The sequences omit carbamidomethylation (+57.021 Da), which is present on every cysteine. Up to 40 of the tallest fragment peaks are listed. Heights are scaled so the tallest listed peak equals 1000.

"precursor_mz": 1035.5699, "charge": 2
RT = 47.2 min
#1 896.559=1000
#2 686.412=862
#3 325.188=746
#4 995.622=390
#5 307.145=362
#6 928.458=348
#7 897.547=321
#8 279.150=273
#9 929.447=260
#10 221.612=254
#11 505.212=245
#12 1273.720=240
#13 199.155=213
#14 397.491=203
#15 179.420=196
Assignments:
896.559 → y8
686.412 → y6
325.188 → b3
995.622 → y9
928.458 → b8
1273.720 → y11
Proposed sequence: PLNLTEEMFVPIPSELLK
Confidence: probable
Modifications: none
Formula: C96H156N20O28S
Monoisotopic mass: 2069.1119 Da
Mass error: +6.5 ppm
Backbone bonds with an ion: 6 of 17
Neutral mass: 2069.125 Da

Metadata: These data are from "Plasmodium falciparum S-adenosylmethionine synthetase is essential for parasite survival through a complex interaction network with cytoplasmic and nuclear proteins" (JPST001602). Experimental condition: organism: Plasmodium falciparum; strain: NF54; extract: streptavidin pull-down of biotinylated proteins; method: nanoLC-MS/MS Orbitrap Exploris 480 DDA positive mode. Digest: trypsin. Fragment ions were generated by HCD.